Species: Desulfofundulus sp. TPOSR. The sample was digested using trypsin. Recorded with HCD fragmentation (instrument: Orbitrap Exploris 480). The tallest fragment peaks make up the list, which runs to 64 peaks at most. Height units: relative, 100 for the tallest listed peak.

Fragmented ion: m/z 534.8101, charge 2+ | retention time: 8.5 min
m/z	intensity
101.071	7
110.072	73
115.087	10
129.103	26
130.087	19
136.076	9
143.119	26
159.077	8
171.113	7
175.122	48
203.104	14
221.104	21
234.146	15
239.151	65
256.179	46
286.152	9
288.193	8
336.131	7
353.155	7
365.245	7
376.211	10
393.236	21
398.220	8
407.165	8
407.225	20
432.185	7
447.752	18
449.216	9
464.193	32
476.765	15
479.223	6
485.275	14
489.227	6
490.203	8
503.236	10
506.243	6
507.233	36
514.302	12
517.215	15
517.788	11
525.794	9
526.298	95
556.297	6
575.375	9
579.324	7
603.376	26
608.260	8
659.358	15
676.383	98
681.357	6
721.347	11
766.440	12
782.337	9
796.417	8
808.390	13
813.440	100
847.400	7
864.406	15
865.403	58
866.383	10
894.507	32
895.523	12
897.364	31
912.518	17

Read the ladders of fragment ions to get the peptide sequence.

The precursor at m/z 534.8101 with charge 2+ has a neutral mass of 1067.606 Da.

The y series is read from the C-terminus and starts from water plus a proton (19.018):
y1 175.122: +156.104 = R
y 579.324: +404.202 = a gap, not read here
y 676.383: +97.059 = P
y 813.440: +137.057 = H
Last y -> MH+ (whole peptide): 255.17 = tentatively R + V, order unknown

In the b series, reading runs from the N-terminus and begins at a proton (1.007):
b2 256.179: +255.172 = tentatively R + V, order unknown
b3 393.236: +137.057 = H
b5 603.376: +210.140 = tentatively L/I + P, order unknown
b6 766.440: +163.064 = Y
b7 894.507: +128.067 = Q
Delta (MH+ - H2O - last b): 156.10 = R

Given the precursor mass, the b ion at 603.376 and the y ion at 579.324 break bonds that are 113.08 apart: L/I

That gives (255.172 Da)HPLYQR; these steps do not settle the rest. L = Leu or Ile.

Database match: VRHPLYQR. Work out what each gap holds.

- VR: calculated 255.170, observed 255.172
Its calculated mass is 1067.599 Da, and the precursor gives 1067.606.

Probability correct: 0.99
Peak labels: 175.12 -> y1 | 579.32 -> y4 | 676.38 -> y5 | 813.44 -> y6 | 407.23 -> y6 2+ | 485.28 -> y7 2+ | 256.18 -> b2 | 393.24 -> b3 | 603.38 -> b5 | 766.44 -> b6 | 894.51 -> b7 | 447.75 -> b7 2+ | 286.15 -> y2-NH3 | 449.22 -> y3-NH3 | 659.36 -> y5-NH3 | 796.42 -> y6-NH3 | 476.77 -> y7-NH3 2+ | 239.15 -> b2-NH3 | 376.21 -> b3-NH3 | 365.25 -> a3 | 525.79 -> precursor-H2O 2+ | 526.30 -> precursor-NH3 2+ | 101.07 -> immonium Q | 110.07 -> immonium H | 136.08 -> immonium Y